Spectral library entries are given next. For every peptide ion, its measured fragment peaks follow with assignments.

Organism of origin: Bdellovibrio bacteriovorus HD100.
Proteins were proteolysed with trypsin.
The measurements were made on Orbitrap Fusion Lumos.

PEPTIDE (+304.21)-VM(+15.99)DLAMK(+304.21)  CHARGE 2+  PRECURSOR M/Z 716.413
• peak(226.822, 481)
• peak(230.169, 160)
• peak(233.181, 59)
• peak(256.092, 49)
• peak(259.129, 71)
• peak(287.124, 68)
• peak(305.214, 127) = whole tag
• peak(323.225, 49)
• peak(335.471, 36)
• peak(376.288, 271) = a1
• peak(385.134, 80)
• peak(388.287, 74)
• peak(398.511, 38)
• peak(404.283, 263) = b1
• peak(440.284, 51)
• peak(451.319, 236) = y1
• peak(468.275, 56)
• peak(470.188, 62)
• peak(477.060, 41)
• peak(548.375, 89)
• peak(581.365, 44)
• peak(582.360, 151) = y2
• peak(584.834, 62)
• peak(602.347, 110) = b3-64
• peak(603.378, 114)
• peak(612.369, 40)
• peak(650.511, 38)
• peak(653.397, 105) = y3
• peak(654.337, 38)
• peak(655.341, 60)
• peak(666.344, 94) = b3
• peak(684.413, 999) = precursor-64^2
• peak(707.406, 85) = precursor-18^2
• peak(708.899, 92)
• peak(723.387, 69)
• peak(751.464, 60)
• peak(766.479, 153) = y4
• peak(786.469, 113) = b5-64
• peak(846.892, 38)
• peak(850.463, 71) = b5
• peak(881.505, 43) = y5
• peak(907.489, 37)
• peak(917.507, 77) = b6-64
• peak(930.471, 43)
• peak(964.546, 148) = y6-64
• peak(979.583, 40)
• peak(993.552, 44)
• peak(994.053, 125)
• peak(994.420, 40)
• peak(1025.476, 37)
• peak(1063.615, 50)
• peak(1082.519, 44)
• peak(1127.616, 48)
• peak(1155.845, 61)
• peak(1168.654, 54)
• peak(1206.683, 119)
• peak(1208.682, 148)
• peak(1210.700, 176)
• peak(1211.708, 204)
• peak(1212.696, 141)
• peak(1270.684, 82)
• peak(1275.696, 70)
• peak(1276.703, 94)
• peak(1467.810, 72)
How sure: very strong

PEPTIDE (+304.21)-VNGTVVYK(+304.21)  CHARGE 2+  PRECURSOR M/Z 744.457
• peak(201.498, 27)
• peak(226.817, 455)
• peak(226.833, 81)
• peak(230.169, 268)
• peak(232.176, 75)
• peak(233.182, 75)
• peak(243.372, 28)
• peak(273.118, 31) = internal NGT
• peak(292.185, 30)
• peak(305.214, 393) = whole tag
• peak(350.465, 26)
• peak(354.177, 81)
• peak(372.186, 38) = internal NGTV
• peak(376.287, 377) = a1
• peak(378.272, 34)
• peak(388.286, 92)
• peak(400.985, 28)
• peak(404.282, 764) = b1
• peak(442.244, 26)
• peak(451.319, 707) = y1
• peak(490.330, 48) = a2
• peak(518.324, 310) = b2
• peak(575.345, 122) = b3
• peak(614.319, 59)
• peak(614.382, 999) = y2
• peak(631.405, 40)
• peak(632.368, 41)
• peak(648.399, 106) = a4
• peak(658.382, 87) = b4-18
• peak(676.394, 601) = b4
• peak(687.398, 38)
• peak(713.451, 692) = y3
• peak(735.452, 142) = precursor-18^2
• peak(735.943, 282) = precursor-17^2
• peak(747.466, 152) = a5
• peak(757.448, 125) = b5-18
• peak(758.440, 78) = b5-17
• peak(775.462, 790) = b5
• peak(812.518, 228) = y4
• peak(846.535, 85) = a6
• peak(856.522, 30) = b6-18
• peak(857.505, 76) = b6-17
• peak(874.529, 909) = b6
• peak(913.564, 98) = y5
• peak(923.494, 44)
• peak(970.587, 253) = y6
• peak(1009.595, 64) = a7
• peak(1029.562, 29)
• peak(1037.593, 332) = b7
• peak(1055.599, 50)
• peak(1067.602, 43) = y7-17
• peak(1084.628, 446) = y7
• peak(1155.881, 36)
• peak(1177.672, 40)
• peak(1183.692, 100)
• peak(1255.738, 98)
• peak(1258.735, 139)
• peak(1297.758, 36)
• peak(1314.766, 135)
• peak(1326.771, 716)
• peak(1328.767, 546)
• peak(1329.777, 592)
• peak(1332.786, 621)
• peak(1464.511, 30)
How sure: very strong

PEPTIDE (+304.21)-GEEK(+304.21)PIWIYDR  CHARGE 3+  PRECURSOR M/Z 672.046
• peak(175.119, 775) = y1
• peak(226.825, 343)
• peak(230.170, 234)
• peak(232.176, 48)
• peak(272.175, 45)
• peak(273.119, 73) = y2-17
• peak(290.145, 64) = y2
• peak(300.170, 70)
• peak(305.214, 155) = whole tag
• peak(362.235, 93) = b1
• peak(376.250, 177)
• peak(379.210, 138)
• peak(388.287, 105)
• peak(397.224, 79) = internal PIW
• peak(436.182, 99) = y3-17
• peak(449.260, 43)
• peak(451.319, 105)
• peak(453.207, 147) = y3
• peak(463.285, 46) = a2
• peak(468.277, 62)
• peak(483.616, 54)
• peak(491.279, 97) = b2
• peak(507.290, 100)
• peak(512.817, 77)
• peak(526.814, 367) = b4^2
• peak(529.774, 102)
• peak(532.342, 247)
• peak(562.351, 47)
• peak(566.292, 113) = y4
• peak(586.246, 78)
• peak(617.886, 153)
• peak(620.319, 118) = b3
• peak(631.385, 51)
• peak(631.882, 434) = b6^2
• peak(697.907, 137) = y8^2
• peak(710.926, 170)
• peak(724.923, 317) = b7^2
• peak(752.367, 170) = y5
• peak(757.453, 84)
• peak(762.430, 76) = y9^2
• peak(781.463, 101) = b8^2
• peak(826.950, 67) = y10^2
• peak(855.461, 213)
• peak(882.427, 58)
• peak(891.488, 69)
• peak(891.979, 120)
• peak(892.985, 194)
• peak(896.503, 56)
• peak(920.503, 216) = b10^2
• peak(926.999, 696)
• peak(927.998, 999)
• peak(962.508, 529) = y7
• peak(1290.723, 42)
• peak(1682.857, 108)
• peak(1684.872, 97)
• peak(1691.844, 303)
• peak(1695.851, 369)
• peak(1697.870, 373)
• peak(1699.878, 344)
• peak(1701.889, 477)
• peak(1703.885, 382)
• peak(1724.852, 77)
• peak(1725.866, 116)
• peak(1729.875, 110)
How sure: very strong

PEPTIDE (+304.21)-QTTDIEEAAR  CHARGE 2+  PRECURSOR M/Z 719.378
• peak(226.819, 204)
• peak(229.129, 63) = y2-17
• peak(230.113, 21)
• peak(230.170, 109)
• peak(241.081, 22) = internal EE-18
• peak(246.156, 35) = y2
• peak(259.092, 34) = internal EE
• peak(300.167, 52) = y3-17
• peak(305.214, 72) = whole tag
• peak(317.192, 299) = y3
• peak(318.129, 19) = internal TTD
• peak(322.239, 20)
• peak(366.696, 44)
• peak(375.700, 27)
• peak(405.277, 65) = a1
• peak(428.224, 28) = y4-18
• peak(432.243, 69)
• peak(433.272, 262) = b1
• peak(446.235, 314) = y4
• peak(496.764, 58)
• peak(514.249, 19)
• peak(534.322, 75) = b2
• peak(542.244, 23)
• peak(561.283, 27)
• peak(575.276, 70) = y5
• peak(596.801, 21)
• peak(635.368, 43) = b3
• peak(688.361, 999) = y6
• peak(697.369, 94)
• peak(698.362, 32)
• peak(710.372, 192) = precursor-18^2
• peak(710.864, 108) = precursor-17^2
• peak(732.388, 22) = b4-18
• peak(745.461, 20)
• peak(749.390, 31)
• peak(750.394, 581) = b4
• peak(786.365, 32) = y7-17
• peak(803.387, 103) = y7
• peak(806.458, 39)
• peak(807.459, 61)
• peak(831.400, 20)
• peak(863.479, 203) = b5
• peak(904.436, 113) = y8
• peak(961.447, 19)
• peak(987.477, 23) = y9-18
• peak(992.523, 196) = b6
• peak(1005.483, 287) = y9
• peak(1083.070, 20)
• peak(1116.522, 45)
• peak(1119.521, 20)
• peak(1121.563, 162) = b7
• peak(1133.543, 81)
• peak(1187.541, 23)
• peak(1190.565, 27)
• peak(1192.598, 103) = b8
• peak(1208.584, 178)
• peak(1263.614, 144)
• peak(1276.613, 974)
• peak(1278.613, 797)
• peak(1279.621, 847)
• peak(1282.630, 928)
• peak(1304.614, 61)
• peak(1307.616, 81)
• peak(1311.625, 66)
How sure: very strong

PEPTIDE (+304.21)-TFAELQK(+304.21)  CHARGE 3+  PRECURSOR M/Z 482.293
• peak(201.087, 53) = internal AE
• peak(226.163, 55) = y1^2
• peak(226.811, 69)
• peak(226.827, 284)
• peak(230.170, 81)
• peak(242.149, 44) = internal LQ
• peak(281.188, 101)
• peak(281.679, 129) = y2-17^2
• peak(283.649, 102)
• peak(290.192, 38) = y2^2
• peak(305.213, 146) = whole tag
• peak(312.686, 24)
• peak(343.564, 21)
• peak(348.154, 20) = internal FAE
• peak(356.701, 24)
• peak(357.132, 19)
• peak(378.267, 27) = a1
• peak(388.254, 30)
• peak(388.289, 56)
• peak(390.200, 24)
• peak(405.259, 32)
• peak(406.261, 241) = b1
• peak(406.293, 20)
• peak(419.257, 67)
• peak(450.317, 29)
• peak(451.319, 945) = y1
• peak(455.172, 24)
• peak(477.047, 22)
• peak(512.192, 57)
• peak(525.338, 88) = a2
• peak(535.319, 93) = b2-18
• peak(553.330, 569) = b2
• peak(561.366, 93) = y2-18
• peak(562.351, 385) = y2-17
• peak(566.292, 98)
• peak(579.378, 463) = y2
• peak(583.229, 77)
• peak(596.372, 122) = a3
• peak(623.363, 42)
• peak(624.366, 725) = b3
• peak(629.937, 17)
• peak(636.398, 25)
• peak(657.427, 43)
• peak(669.695, 18)
• peak(679.377, 20)
• peak(692.461, 75) = y3
• peak(696.311, 65)
• peak(725.416, 180) = a4
• peak(735.401, 36) = b4-18
• peak(745.422, 19)
• peak(752.414, 35)
• peak(753.408, 999) = b4
• peak(793.419, 39)
• peak(838.487, 24)
• peak(866.490, 37) = b5
• peak(1156.005, 32)
• peak(1281.309, 20)
How sure: very strong